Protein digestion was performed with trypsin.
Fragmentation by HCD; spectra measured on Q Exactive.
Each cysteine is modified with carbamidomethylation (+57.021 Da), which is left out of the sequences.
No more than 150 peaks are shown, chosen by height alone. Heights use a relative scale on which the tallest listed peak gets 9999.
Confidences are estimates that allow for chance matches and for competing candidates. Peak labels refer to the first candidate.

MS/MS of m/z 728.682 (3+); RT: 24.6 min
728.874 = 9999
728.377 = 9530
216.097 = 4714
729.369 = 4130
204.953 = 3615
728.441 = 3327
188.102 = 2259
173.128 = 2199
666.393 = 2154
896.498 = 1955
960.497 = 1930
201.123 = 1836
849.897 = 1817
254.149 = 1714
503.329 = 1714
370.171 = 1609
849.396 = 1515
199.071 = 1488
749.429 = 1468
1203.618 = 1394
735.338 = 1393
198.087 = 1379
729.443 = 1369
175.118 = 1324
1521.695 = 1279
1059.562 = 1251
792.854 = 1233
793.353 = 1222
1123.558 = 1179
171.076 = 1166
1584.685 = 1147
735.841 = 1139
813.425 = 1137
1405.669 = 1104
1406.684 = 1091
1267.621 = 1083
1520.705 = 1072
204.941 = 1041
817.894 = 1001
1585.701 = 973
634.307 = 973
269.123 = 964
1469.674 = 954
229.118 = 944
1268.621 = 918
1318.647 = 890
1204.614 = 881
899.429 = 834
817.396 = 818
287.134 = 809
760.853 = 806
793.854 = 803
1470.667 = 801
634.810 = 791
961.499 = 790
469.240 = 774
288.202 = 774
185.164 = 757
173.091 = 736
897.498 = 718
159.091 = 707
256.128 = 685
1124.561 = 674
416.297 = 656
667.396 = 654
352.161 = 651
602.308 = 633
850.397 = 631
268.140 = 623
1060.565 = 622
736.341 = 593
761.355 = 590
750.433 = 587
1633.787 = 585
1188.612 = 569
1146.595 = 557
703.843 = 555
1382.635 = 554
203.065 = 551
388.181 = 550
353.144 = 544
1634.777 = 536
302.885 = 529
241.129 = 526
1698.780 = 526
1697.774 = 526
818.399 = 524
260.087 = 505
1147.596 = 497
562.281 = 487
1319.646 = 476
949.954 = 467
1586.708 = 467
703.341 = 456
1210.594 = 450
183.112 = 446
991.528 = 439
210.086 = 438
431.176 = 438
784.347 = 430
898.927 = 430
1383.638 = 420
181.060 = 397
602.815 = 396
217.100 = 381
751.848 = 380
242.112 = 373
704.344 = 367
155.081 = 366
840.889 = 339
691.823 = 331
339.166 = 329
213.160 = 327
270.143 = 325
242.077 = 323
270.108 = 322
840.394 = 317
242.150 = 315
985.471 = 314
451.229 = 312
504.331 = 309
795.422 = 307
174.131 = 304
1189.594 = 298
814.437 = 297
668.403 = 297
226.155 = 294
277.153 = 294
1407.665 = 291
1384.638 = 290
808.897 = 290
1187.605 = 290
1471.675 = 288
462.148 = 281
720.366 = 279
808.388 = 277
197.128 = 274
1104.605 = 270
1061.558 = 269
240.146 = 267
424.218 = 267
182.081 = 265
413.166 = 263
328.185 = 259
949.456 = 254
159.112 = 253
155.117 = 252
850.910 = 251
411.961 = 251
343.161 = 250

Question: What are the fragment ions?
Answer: 175.118 = y1, 288.202 = y2, 416.297 = y3, 503.329 = y4, 666.393 = y5, 813.425 = y6, 960.497 = y7, 1123.558 = y8, 562.281 = y8^2, 1210.594 = y9, 1267.621 = y10, 634.307 = y10^2, 1382.635 = y11, 691.823 = y11^2, 1469.674 = y12, 735.338 = y12^2, 1584.685 = y13, 792.854 = y13^2, 1697.774 = y14, 849.396 = y14^2, 898.927 = y15^2, 949.456 = y16^2, 216.097 = b2, 287.134 = b3, 388.181 = b4, 749.429 = y6-64, 795.422 = y6-18, 896.498 = y7-64, 1059.562 = y8-64, 1146.595 = y9-64, 1203.618 = y10-64, 602.308 = y10-64^2, 1318.647 = y11-64, 1405.669 = y12-64, 703.341 = y12-64^2, 1520.705 = y13-64, 760.853 = y13-64^2, 1633.787 = y14-64, 817.396 = y14-64^2, 840.394 = y14-18^2, 198.087 = b2-18, 199.071 = b2-17, 269.123 = b3-18, 270.108 = b3-17, 370.171 = b4-18, 469.240 = b5-18, 188.102 = a2, 155.081 = int. TA-18, 173.091 = int. TA, 173.128 = int. TV-28, 183.112 = int. TV-18, 185.164 = int. VL-28, 201.123 = int. TV, 203.065 = int. DS, 213.160 = int. VL, 229.118 = int. LD, 242.077 = int. SDG-18, 260.087 = int. SDG, 328.185 = int. VLD, 431.176 = int. LDSD, 174.131 = int. TV-28 13C, 217.100 = b2 13C, 504.331 = y4 13C, 602.815 = y10-64^2 13C, 634.810 = y10^2 13C, 667.396 = y5 13C, 668.403 = y5 13C2, 703.843 = y12-64^2 13C, 704.344 = y12-64^2 13C2, 735.841 = y12^2 13C, 736.341 = y12^2 13C2, 750.433 = y6-64 13C, 761.355 = y13-64^2 13C, 793.353 = y13^2 13C, 793.854 = y13^2 13C2, 817.894 = y14-64^2 13C, 818.399 = y14-64^2 13C2, 840.889 = y14-18^2 13C, 849.897 = y14^2 13C, 850.397 = y14^2 13C2, 897.498 = y7-64 13C, 899.429 = y15^2 13C, 949.954 = y16^2 13C, 961.499 = y7 13C, 1060.565 = y8-64 13C, 1124.561 = y8 13C, 1147.596 = y9-64 13C, 1204.614 = y10-64 13C, 1268.621 = y10 13C, 1319.646 = y11-64 13C, 1383.638 = y11 13C, 1384.638 = y11 13C2, 1406.684 = y12-64 13C, 1470.667 = y12 13C, 1471.675 = y12 13C2, 1585.701 = y13 13C, 1586.708 = y13 13C2, 1634.777 = y14-64 13C, 1698.780 = y14 13C

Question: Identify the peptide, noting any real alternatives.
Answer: NTATVLDSDGSYFM(+15.99)YSKLR (very strong)